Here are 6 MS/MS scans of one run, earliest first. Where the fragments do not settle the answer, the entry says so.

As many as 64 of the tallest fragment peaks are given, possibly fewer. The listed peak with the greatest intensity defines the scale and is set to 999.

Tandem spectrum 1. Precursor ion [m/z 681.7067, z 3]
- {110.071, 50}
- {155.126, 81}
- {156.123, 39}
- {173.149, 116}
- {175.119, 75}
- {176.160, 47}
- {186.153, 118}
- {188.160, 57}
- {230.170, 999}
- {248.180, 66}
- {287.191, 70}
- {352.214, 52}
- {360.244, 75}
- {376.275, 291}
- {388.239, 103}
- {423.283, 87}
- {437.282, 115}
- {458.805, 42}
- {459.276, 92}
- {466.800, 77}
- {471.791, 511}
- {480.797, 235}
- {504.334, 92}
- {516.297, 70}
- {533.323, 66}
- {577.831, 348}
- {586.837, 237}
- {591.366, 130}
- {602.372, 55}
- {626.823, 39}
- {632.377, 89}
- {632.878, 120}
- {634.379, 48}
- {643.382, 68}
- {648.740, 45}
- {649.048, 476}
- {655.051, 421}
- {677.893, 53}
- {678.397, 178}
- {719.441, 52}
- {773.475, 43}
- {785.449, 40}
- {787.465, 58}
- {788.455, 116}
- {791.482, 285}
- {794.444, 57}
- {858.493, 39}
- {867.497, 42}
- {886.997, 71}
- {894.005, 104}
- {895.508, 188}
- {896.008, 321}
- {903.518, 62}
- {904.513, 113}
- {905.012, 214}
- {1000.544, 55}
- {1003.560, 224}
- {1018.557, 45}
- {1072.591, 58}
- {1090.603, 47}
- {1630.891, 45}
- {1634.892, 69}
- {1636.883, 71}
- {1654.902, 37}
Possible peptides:
1. [+229.1629]-GTAGK[+229.1629]S[+79.9663]PDLSSQK[+229.1629]	99%
Protein match: 1-phosphatidylinositol 3-phosphate 5-kinase (PIKFYVE, Q9Y2I7) | Residues: 1749-1761 | Residues whose order the peaks leave open: P7-D8
Matched peaks:
ion	m/z
whole tag	230.17
b1	287.19
a2	360.24
y1	376.28
b2	388.24
b5++	437.28
b3	459.28
b6-H3PO4++	471.79
y2	504.33
b4	516.30
b8-H3PO4++	577.83
y3	591.37
b8++	626.82
b9-H3PO4++	634.38
precursor-H3PO4+++	649.05
b10-H3PO4++	677.89
y4	678.40
y5-H2O	773.48
y5	791.48
y7	1003.56
y8-H3PO4	1072.59

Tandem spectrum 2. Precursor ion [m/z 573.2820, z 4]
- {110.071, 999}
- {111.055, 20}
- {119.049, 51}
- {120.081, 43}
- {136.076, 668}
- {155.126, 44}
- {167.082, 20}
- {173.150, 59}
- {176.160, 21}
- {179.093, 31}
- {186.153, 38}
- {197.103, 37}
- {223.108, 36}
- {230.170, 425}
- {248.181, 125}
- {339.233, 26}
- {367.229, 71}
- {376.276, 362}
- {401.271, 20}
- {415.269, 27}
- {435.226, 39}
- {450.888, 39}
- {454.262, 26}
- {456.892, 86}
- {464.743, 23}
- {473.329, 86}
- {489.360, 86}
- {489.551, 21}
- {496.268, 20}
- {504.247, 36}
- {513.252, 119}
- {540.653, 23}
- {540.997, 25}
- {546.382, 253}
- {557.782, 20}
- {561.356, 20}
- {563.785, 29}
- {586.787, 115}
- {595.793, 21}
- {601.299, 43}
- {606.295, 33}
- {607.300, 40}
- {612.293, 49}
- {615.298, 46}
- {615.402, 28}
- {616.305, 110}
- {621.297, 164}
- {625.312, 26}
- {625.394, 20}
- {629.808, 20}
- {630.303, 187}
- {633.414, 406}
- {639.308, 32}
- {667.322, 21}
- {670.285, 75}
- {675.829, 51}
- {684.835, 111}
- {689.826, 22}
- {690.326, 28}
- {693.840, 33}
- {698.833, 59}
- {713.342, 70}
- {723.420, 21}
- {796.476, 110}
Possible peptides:
1. [+229.1629]-HSGSDRSS[+79.9663]FSHYSGLK[+229.1629]	50%
2. [+229.1629]-HSGSDRS[+79.9663]SFSHYSGLK[+229.1629]	45%
Protein match: SERPINE1 mRNA-binding protein 1 (SERBP1, Q8NC51) | Residues: 196-211
Matched peaks (best match):
ion	m/z
imm H	110.07
imm F	120.08
imm Y	136.08
whole tag	230.17
a1	339.23
b1	367.23
y1	376.28
b6++	435.23
b2	454.26
y2	489.36
b8-H3PO4++	513.25
y3	546.38
b9-H3PO4++	586.79
y4-H2O	615.40
b10-H3PO4++	630.30
y4	633.41
b10-H2O++	670.29
b11-H3PO4++	698.83
b5	713.34
y5	796.48

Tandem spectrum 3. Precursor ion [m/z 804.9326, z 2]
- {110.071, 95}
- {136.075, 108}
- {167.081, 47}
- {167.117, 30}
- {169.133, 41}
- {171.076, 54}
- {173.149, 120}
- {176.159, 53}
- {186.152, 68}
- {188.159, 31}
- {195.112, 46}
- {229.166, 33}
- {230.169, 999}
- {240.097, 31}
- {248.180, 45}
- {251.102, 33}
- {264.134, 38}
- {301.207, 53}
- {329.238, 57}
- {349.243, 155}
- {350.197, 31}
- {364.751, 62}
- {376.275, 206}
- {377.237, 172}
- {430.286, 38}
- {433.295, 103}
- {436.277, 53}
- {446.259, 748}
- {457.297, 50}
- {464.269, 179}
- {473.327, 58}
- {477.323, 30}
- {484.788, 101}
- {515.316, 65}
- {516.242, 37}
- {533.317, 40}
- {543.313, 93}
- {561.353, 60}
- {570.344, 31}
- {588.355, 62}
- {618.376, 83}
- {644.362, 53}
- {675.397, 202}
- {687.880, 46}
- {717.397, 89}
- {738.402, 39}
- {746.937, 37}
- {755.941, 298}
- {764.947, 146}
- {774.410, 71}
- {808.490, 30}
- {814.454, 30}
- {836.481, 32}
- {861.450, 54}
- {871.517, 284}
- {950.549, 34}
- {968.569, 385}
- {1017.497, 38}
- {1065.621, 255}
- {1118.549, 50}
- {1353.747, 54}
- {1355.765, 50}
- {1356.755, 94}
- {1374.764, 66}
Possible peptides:
1. [+229.1629]-FS[+79.9663]PPPVGGQGK[+229.1629]	99%
Protein match: Protein TANC2 (TANC2, Q9HCD6) | Residues: 1516-1526 | Residues whose order the peaks leave open: P5-V6
Matched peaks:
ion	m/z
int(PP-CO)	167.12
int(PP)	195.11
whole tag	230.17
a1	349.24
y1	376.28
b1	377.24
y2	433.30
b2-H3PO4	446.26
y8++	484.79
a2	516.24
y9++	533.32
b3-H3PO4	543.31
y3	561.35
y4	618.38
y5	675.40
precursor-H3PO4++	755.94
b6-H3PO4	836.48
y7	871.52
y8	968.57
y9	1065.62

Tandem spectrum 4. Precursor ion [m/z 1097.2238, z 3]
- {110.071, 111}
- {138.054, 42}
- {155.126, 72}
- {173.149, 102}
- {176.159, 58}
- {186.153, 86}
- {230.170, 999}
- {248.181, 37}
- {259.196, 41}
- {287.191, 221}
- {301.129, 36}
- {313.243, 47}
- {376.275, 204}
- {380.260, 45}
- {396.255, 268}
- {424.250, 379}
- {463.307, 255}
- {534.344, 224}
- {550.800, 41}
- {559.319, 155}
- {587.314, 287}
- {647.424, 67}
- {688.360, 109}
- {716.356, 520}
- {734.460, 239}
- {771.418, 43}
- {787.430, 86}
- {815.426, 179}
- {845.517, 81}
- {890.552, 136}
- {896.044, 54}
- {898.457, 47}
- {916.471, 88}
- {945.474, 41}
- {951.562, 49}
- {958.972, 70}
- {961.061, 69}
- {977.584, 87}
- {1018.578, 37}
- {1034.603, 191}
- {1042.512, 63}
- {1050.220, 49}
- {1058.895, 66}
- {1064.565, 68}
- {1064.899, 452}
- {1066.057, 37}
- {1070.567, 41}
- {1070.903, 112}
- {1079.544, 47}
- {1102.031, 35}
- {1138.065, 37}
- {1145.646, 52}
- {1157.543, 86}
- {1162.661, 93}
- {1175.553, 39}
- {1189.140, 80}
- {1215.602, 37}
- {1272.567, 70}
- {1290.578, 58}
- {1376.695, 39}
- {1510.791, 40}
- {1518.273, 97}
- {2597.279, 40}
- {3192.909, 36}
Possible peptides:
1. [+229.1629]-GHYEVTGSDDET[+79.9663]GK[+229.1629]LQGSGVSLASK[+229.1629]	95%
Protein match: Neuroblast differentiation-associated protein AHNAK (AHNAK, Q09666) | Residues: 5834-5858 | Residues whose order the peaks leave open: G7-D9, E11-T12, G13-L15, G19-V20
Matched peaks:
ion	m/z
imm H	110.07
whole tag	230.17
a1	259.20
b1	287.19
int(HY)	301.13
y1	376.28
a2	396.26
b2	424.25
y2	463.31
y3	534.34
a3	559.32
b3	587.31
y4	647.42
a4	688.36
b4	716.36
y5	734.46
a5	787.43
b5	815.43
y13++	845.52
y7	890.55
b6-H2O	898.46
b6	916.47
y15-H3PO4++	951.56
b14-H3PO4++	958.97
y8	977.58
y9	1034.60
b8-H2O	1042.51
precursor-H3PO4+++	1064.57
b16-H3PO4++	1079.54
b9-H2O	1157.54
y10	1162.66
b9	1175.55
y20-H3PO4++	1189.14
b10-H2O	1272.57
b10	1290.58

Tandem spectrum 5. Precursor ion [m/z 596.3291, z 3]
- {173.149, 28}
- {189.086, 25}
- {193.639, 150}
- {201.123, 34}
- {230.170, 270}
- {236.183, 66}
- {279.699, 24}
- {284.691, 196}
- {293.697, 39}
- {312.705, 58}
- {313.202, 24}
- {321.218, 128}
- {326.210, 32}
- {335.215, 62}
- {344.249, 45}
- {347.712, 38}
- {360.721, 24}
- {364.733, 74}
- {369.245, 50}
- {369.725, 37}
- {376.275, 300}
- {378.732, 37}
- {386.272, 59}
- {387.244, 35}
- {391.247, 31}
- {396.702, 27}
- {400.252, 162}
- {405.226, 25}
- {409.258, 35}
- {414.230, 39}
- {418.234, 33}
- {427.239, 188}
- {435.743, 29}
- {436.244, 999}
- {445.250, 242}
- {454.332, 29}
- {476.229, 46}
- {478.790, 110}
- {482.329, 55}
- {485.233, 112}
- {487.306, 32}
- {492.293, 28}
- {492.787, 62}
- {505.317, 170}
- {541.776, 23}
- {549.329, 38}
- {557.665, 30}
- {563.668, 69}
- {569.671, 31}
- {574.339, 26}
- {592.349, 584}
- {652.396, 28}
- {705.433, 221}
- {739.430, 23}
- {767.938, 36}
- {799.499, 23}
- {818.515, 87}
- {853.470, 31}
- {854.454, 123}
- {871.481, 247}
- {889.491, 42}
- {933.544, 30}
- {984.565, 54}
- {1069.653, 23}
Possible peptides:
1. [+229.1629]-RIS[+79.9663]TSDILSEK[+229.1629]	80%
2. [+229.1629]-RIST[+79.9663]SDILSEK[+229.1629]	15%
Protein match: Zinc finger C3H1 domain-containing protein (ZFC3H1, O60293) | Residues: 350-360
Matched peaks (best match):
ion	m/z
int(TS)	189.09
b1++	193.64
int(LS)	201.12
whole tag	230.17
b3-H3PO4++	284.69
b4-H3PO4++	335.22
y1	376.28
b5-H3PO4++	378.73
b1	386.27
b6-H3PO4++	436.24
b6-H2O++	476.23
b2-NH3	482.33
b6++	485.23
y2-H2O	487.31
b7-H3PO4++	492.79
y2	505.32
b7++	541.78
b8-H3PO4++	549.33
precursor-H3PO4+++	563.67
y3-H2O	574.34
y3	592.35
y4	705.43
y5	818.52
b6-H3PO4	871.48
y6	933.54
b7-H3PO4	984.57

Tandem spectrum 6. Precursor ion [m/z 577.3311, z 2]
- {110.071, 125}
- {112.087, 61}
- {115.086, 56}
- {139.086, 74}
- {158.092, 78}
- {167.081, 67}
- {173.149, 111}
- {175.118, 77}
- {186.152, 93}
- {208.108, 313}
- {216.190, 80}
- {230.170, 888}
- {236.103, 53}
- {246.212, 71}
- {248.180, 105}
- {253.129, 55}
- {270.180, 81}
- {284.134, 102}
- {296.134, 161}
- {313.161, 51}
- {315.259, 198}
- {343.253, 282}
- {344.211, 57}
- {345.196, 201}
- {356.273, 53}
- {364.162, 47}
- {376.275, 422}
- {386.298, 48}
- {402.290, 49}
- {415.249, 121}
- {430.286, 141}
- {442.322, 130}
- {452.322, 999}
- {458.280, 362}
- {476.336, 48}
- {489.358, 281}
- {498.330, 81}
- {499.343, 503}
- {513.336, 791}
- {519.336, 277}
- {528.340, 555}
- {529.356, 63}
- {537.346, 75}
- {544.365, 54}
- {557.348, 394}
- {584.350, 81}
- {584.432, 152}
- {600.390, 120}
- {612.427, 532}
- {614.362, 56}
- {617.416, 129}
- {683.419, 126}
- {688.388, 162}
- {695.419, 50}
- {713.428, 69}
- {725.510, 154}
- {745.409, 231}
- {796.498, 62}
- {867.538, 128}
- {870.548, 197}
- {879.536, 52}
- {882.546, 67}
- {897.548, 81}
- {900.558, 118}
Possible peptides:
1. [+229.1629]-LVGIISS[+79.9663]R	65%
2. [+229.1629]-LVGIIS[+79.9663]SR	30%
Protein match: Inosine-5'-monophosphate dehydrogenase 2 (IMPDH2, P12268) | Residues: 154-161
Matched peaks (best match):
ion	m/z
imm R-NH3	112.09
y1-NH3	158.09
y1	175.12
whole tag	230.17
int(VGI)	270.18
a1	315.26
b1	343.25
b2	442.32
b3	499.34
precursor-H3PO4++	528.34
a4	584.43
b4	612.43
y6-H3PO4	614.36
y7-H3PO4	713.43
b5	725.51

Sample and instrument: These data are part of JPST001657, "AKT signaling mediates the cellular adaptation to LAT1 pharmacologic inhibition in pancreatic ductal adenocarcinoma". The sample was prepared from Homo sapiens. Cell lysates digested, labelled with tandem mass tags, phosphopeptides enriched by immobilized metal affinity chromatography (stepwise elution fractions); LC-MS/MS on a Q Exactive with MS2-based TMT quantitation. Digestion: trypsin. Instrument | Q Exactive.